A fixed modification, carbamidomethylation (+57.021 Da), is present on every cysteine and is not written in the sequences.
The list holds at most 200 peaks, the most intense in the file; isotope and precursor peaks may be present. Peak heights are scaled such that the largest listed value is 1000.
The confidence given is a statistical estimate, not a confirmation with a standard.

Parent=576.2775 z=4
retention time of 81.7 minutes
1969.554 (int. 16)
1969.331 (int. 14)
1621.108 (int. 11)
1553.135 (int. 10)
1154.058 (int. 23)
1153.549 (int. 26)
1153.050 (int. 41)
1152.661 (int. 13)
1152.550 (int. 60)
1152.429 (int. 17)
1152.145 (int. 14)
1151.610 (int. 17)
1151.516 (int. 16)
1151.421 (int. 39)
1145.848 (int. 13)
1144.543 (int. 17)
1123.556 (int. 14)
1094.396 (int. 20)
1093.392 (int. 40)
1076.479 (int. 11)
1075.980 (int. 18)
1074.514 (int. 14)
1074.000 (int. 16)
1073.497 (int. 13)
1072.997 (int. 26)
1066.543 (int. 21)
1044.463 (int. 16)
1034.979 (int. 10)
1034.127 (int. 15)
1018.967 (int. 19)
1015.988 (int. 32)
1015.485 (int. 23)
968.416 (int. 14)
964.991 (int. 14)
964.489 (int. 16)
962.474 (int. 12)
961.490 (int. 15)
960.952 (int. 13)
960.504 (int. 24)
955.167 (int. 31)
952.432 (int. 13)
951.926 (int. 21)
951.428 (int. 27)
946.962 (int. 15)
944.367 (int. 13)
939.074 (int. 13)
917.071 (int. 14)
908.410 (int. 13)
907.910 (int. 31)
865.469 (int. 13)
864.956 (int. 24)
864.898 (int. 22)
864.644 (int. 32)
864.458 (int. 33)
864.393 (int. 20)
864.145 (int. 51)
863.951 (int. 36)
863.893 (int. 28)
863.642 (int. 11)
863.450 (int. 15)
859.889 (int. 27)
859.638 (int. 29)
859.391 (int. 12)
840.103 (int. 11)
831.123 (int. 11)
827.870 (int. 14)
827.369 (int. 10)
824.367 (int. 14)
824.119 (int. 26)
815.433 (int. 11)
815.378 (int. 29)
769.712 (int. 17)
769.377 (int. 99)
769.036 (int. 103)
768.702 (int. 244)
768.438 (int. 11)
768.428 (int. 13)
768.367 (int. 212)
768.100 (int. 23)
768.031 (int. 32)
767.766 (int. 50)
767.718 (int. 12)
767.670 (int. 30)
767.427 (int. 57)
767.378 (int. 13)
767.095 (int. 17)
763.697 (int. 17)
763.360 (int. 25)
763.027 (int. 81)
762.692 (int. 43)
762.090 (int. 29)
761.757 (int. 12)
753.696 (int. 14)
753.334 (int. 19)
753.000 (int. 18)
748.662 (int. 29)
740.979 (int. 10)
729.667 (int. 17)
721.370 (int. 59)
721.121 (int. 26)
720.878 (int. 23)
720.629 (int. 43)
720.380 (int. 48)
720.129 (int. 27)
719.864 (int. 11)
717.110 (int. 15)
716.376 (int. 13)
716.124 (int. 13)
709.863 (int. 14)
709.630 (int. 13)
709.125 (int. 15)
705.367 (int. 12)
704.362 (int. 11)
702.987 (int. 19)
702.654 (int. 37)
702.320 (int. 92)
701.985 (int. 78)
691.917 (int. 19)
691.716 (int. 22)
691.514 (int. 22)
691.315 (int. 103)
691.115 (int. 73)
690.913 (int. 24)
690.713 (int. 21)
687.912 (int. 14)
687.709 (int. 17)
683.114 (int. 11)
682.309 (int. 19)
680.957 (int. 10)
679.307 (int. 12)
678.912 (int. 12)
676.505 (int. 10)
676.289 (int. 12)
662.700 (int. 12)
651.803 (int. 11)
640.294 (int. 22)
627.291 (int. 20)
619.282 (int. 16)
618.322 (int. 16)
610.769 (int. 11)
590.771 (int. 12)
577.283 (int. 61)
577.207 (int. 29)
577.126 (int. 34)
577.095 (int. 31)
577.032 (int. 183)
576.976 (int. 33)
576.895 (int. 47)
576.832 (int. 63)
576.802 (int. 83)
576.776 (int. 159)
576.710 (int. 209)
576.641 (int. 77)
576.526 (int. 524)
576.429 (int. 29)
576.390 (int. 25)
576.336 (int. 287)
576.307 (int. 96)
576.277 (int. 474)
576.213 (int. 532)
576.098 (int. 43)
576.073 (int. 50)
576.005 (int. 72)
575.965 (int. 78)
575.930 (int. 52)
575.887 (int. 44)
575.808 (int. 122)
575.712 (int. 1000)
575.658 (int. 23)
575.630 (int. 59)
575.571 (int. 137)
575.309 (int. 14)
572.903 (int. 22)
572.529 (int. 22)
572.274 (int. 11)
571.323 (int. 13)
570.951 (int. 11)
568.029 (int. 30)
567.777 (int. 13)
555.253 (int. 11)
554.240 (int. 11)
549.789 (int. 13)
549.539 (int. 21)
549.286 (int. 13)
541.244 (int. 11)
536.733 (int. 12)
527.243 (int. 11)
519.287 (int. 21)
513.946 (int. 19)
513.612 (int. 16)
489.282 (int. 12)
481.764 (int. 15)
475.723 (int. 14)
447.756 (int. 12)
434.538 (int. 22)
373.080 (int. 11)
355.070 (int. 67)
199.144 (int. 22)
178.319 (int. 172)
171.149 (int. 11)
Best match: VVWSEGMFIGTQHFQQHDR
Est. probability: 85%
Close rivals: VVWSEGMFLGTQHFQQHDR - 10%
Modifications: none; Error: +2.6 ppm; Explained intensity: 12%; Bond coverage: 10 of 18; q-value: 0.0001; Neutral mass: 2301.081 Da
Fragment annotation under the best match: 171.149 = a2, 199.144 = b2, 489.282 = c4, 576.277 = prec++++, 590.771 = z9++, 618.322 = c5, 619.282 = z10++, 627.291 = y10++, 701.985 = y17+++, 702.320 = y17+++ M+1, 702.654 = y17+++ M+2, 702.987 = y17+++ M+3, 729.667 = z18+++, 768.031 = prec+++, 815.378 = z6+H, 907.910 = z15++, 908.410 = z15++ M+1, 946.962 = c16++, 951.428 = z7, 952.432 = z7+H, 1015.485 = c17++, 1015.988 = c17++ M+1, 1044.463 = z17++, 1066.543 = c9, 1072.997 = c18++, 1073.497 = c18++ M+1, 1074.000 = c18++ M+2

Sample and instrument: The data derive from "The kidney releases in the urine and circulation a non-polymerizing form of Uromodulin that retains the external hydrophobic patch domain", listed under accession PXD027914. Experimental condition: organism: Homo sapiens; method: Orbitrap Fusion Lumos, trypsin digest, EThcD. Digestion enzyme: trypsin. Fragmentation type: EThcD.